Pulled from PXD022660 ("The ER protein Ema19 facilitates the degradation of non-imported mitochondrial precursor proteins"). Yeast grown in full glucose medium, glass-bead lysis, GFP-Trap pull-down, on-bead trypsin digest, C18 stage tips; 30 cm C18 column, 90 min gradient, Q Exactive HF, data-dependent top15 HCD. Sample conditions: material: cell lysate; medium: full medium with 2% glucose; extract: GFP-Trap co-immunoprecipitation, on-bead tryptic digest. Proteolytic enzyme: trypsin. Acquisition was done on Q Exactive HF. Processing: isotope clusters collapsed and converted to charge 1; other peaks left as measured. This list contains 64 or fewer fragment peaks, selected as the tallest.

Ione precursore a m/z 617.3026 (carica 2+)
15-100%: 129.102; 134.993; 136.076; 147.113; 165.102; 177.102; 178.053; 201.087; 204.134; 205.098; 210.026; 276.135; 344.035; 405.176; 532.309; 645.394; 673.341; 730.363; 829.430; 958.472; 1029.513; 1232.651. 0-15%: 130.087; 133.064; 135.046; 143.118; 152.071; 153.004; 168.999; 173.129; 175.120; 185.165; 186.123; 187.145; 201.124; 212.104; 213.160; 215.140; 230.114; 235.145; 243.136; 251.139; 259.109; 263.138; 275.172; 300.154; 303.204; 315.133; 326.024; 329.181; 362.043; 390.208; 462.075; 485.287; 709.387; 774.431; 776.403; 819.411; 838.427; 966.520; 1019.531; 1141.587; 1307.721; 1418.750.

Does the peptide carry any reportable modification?
No, none.

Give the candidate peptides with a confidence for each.
GFAEVGPWGSAR (confidence 0.99)

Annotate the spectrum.
175.120 y1, 177.102 a2, 205.098 b2, 276.135 b3, 300.154 int AEV, 390.208 y4, 405.176 b4, 673.341 y6, 730.363 y7, 829.430 y8, 958.472 y9, 1029.513 y10

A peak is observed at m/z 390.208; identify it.
Peak m/z 390.208 -> y4: the last 4 residues (GSAR), charge 1+.

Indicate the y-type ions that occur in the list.
y1, y4, y6, y7, y8, y9 and y10.